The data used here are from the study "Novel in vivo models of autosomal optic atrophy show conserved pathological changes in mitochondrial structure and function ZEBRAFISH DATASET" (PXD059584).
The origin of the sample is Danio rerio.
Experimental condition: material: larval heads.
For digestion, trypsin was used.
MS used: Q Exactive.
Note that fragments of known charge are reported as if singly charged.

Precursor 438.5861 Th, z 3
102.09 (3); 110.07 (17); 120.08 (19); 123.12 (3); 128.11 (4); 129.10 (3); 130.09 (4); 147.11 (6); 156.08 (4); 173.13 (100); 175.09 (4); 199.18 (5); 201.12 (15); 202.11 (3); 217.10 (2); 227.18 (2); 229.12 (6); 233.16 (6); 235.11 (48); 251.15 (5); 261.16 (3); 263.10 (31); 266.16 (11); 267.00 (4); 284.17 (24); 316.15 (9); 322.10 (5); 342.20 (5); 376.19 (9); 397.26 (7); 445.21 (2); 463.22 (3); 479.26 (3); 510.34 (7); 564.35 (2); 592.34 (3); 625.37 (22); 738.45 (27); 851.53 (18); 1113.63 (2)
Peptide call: SLDFLIDLLHK (0.99)
PTMs: none | Elemental formula: C62H100N14O17 | Matched intensity: 92% | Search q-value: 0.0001 | Source protein: Dynactin subunit 1a isoform X1 (dctn1a, A0AC58FY45) | Species: Danio rerio
Peaks accounted for: [(110.07, "Imm-H"), (120.08, "Imm-F"), (129.10, "y1-H2O"), (130.09, "y1-NH3"), (147.11, "y1"), (173.13, "a2"), (199.18, "LI-CO internal"), (201.12, "b2"), (227.18, "LI internal"), (229.12, "LD internal"), (233.16, "FL-CO internal"), (235.11, "DF-CO internal"), (251.15, "LH internal"), (261.16, "FL internal"), (263.10, "DF internal"), (266.16, "y2-H2O"), (284.17, "y2"), (316.15, "b3"), (342.20, "LID internal"), (376.19, "LDF internal"), (397.26, "y3"), (445.21, "b4-H2O"), (463.22, "b4"), (479.26, "DLLH internal"), (510.34, "y4"), (625.37, "y5"), (738.45, "y6"), (851.53, "y7"), (1113.63, "y9")]